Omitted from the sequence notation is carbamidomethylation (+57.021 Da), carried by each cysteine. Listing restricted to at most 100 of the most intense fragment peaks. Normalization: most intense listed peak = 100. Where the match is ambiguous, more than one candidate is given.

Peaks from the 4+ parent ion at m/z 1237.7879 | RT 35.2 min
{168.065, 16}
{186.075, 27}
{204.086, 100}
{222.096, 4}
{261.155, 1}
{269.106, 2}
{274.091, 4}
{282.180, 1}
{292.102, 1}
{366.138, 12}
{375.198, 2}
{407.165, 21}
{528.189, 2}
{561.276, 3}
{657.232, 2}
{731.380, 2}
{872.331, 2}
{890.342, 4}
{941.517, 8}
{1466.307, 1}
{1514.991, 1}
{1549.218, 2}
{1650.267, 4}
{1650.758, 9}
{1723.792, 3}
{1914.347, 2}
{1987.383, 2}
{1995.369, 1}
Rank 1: unassigned
Observed mass: 4947.122 Da

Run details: Enzymatic digestion was performed using trypsin. For these spectra the fragmentation method was HCD.